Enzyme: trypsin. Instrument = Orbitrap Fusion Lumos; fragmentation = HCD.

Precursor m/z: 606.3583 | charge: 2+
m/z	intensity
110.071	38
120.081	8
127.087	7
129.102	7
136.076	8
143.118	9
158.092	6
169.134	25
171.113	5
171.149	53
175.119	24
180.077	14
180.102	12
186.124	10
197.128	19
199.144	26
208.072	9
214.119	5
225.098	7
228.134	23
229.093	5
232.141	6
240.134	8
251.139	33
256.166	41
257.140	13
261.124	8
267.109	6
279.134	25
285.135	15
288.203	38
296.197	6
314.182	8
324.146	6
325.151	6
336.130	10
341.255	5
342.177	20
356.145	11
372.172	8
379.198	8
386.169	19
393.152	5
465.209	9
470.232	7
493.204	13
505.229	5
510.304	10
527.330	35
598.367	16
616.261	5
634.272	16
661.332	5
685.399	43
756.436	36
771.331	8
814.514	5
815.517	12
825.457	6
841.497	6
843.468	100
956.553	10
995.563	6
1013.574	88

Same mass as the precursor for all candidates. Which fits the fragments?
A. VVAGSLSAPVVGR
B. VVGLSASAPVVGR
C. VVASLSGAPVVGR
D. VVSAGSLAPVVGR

Answer: B

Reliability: 99%
Annotation: 143.118 is internal-GL-CO, 158.092 is y1-NH3, 169.134 is internal-PV-CO, 171.113 is internal-GL, 171.149 is a2, 175.119 is y1, 197.128 is internal-PV, 199.144 is b2, 232.141 is y2, 256.166 is b3, 296.197 is internal-PVV, 314.182 is y3-NH3, 510.304 is y5-NH3, 527.330 is y5, 598.367 is y6, 756.436 is y8, 825.457 is y9-H2O, 843.468 is y9, 956.553 is y10, 995.563 is y11-H2O, 1013.574 is y11